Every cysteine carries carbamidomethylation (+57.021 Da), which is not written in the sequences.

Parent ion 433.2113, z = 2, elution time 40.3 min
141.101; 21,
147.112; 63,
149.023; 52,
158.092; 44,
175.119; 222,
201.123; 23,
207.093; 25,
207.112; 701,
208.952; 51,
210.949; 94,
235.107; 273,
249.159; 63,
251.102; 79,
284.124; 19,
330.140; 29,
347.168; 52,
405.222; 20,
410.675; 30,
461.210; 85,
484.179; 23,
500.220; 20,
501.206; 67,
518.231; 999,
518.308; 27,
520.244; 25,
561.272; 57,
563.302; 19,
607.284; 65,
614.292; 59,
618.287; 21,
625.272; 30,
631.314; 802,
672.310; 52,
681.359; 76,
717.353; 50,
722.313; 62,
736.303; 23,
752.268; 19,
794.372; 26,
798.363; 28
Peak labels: y1 at 175.119; y3 at 347.168; y4 at 461.210; y5 at 518.231; y6 at 631.314; y7 at 794.372; b2 at 235.107; y1-NH3 at 158.092; y3-NH3 at 330.140; y5-H2O at 500.220; y5-NH3 at 501.206; y6-NH3 at 614.292; a2 at 207.112
Best match: AYIGNGDR, near certain, 99%
Precursor mass error: -1.1 ppm | Matched intensity: 75% | Bond coverage: 6 of 7 | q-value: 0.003 | Cleavage: one end was not made by the enzyme | Order not fixed by the main ion series: G6-D7

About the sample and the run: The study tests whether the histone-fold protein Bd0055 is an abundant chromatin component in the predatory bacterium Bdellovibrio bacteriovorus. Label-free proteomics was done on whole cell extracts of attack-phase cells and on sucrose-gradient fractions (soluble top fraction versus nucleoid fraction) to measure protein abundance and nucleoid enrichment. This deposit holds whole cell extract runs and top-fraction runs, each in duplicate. Experimental condition: organism: Bdellovibrio bacteriovorus; material: cells; extract: whole cell extract; method: Q Exactive, HCD, 120 min gradient. The protease here was trypsin. Fragmentation method: HCD.